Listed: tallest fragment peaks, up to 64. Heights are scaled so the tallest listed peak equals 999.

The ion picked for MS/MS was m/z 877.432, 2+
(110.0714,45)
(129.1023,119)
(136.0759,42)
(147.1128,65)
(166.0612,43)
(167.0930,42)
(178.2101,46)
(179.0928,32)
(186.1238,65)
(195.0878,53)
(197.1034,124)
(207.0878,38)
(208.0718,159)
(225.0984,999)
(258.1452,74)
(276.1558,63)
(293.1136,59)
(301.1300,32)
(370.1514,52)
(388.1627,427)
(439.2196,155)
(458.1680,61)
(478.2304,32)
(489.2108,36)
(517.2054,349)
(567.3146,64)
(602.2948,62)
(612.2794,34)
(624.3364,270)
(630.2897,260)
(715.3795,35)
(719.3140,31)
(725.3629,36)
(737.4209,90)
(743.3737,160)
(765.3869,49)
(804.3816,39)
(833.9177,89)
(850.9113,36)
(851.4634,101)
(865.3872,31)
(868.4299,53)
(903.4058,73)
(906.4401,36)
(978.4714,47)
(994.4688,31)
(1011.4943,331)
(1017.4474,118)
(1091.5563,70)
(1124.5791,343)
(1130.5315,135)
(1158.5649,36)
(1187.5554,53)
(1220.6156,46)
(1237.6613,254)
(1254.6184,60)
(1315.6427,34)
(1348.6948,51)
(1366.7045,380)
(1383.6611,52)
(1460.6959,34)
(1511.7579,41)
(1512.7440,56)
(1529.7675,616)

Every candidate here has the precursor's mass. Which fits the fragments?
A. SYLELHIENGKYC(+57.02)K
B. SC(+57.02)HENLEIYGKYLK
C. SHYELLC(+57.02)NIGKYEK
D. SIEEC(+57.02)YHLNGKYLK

The answer is C.

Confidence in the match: 0.99
Fragment matches:
  147.11 y1
  276.16 y2
  439.22 y3
  567.31 y4
  624.34 y5
  737.42 y6
  851.46 y7
  1011.49 y8
  1124.58 y9
  1237.66 y10
  1366.70 y11
  1529.77 y12
  765.39 y12(2+)
  833.92 y13(2+)
  225.10 b2
  388.16 b3
  517.21 b4
  630.29 b5
  743.37 b6
  903.41 b7
  1017.45 b8
  1130.53 b9
  1187.56 b10
  1315.64 b11
  804.38 b13(2+)
  129.10 y1-H2O
  258.15 y2-H2O
  994.47 y8-NH3
  1348.69 y11-H2O
  1511.76 y12-H2O
  1512.74 y12-NH3
  207.09 b2-H2O
  370.15 b3-H2O
  612.28 b5-H2O
  725.36 b6-H2O
  1460.70 b12-H2O
  197.10 a2
  489.21 a4
  602.29 a5
  715.38 a6
  868.43 precursor-H2O(2+)
  186.12 internal-GK
  293.11 internal-YE
  301.13 internal-HY
  478.23 internal-GKYE
  110.07 immonium H
  136.08 immonium Y